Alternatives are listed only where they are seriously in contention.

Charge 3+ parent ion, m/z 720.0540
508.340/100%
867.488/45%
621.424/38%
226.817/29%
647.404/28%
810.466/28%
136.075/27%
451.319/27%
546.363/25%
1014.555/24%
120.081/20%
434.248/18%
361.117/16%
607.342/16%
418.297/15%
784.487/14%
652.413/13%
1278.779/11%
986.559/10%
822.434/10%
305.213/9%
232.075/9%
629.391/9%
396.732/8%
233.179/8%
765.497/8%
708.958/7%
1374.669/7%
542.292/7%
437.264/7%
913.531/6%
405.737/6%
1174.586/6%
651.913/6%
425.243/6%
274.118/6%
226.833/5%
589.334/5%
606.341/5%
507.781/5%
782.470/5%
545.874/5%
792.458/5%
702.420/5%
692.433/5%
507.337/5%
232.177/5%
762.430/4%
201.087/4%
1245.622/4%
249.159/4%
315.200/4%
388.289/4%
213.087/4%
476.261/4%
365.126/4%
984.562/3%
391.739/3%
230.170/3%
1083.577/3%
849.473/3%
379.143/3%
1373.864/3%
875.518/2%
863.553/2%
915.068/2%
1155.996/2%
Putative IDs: {"[TMTpro]-IQTYGFC[Carbamidomethyl]AEYLGK[TMTpro]": "99%"}
Chemical formula: C87[13C]14H154N18[15N]4O27S; Monoisotopic mass: 2157.1426 Da; Matched intensity: 63%; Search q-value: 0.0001; Species: Bdellovibrio bacteriovorus; Order not shown by the fragments: Q2-T3
Matched peaks:
y1	451.319
y2	508.340
y3	621.424
y4	784.487
y5	913.531
y6	984.562
b1	418.297
b3	647.404
b4	810.466
b5	867.488
b6	1014.555
b7	1174.586
b8	1245.622
b9	1374.669
b3-H2O	629.391
b4-H2O	792.458
b5-H2O	849.473
a4	782.470
a6	986.559
int(AE)	201.087
int(C[Carbamidomethyl]A)	232.075
int(C[Carbamidomethyl]AE)	361.117
int(GFC[Carbamidomethyl])	365.126
int(FC[Carbamidomethyl]A)	379.143
F immonium	120.081
Y immonium	136.075
intact tag	305.213

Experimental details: This sample is of Bdellovibrio bacteriovorus HD100 origin. Experimental condition: strain: HD100 and K-12 MG1655; material: cell pellet; genotype: wild type; medium: Ca/HEPES buffer. Digestion: trypsin. Measured on Orbitrap Fusion Lumos.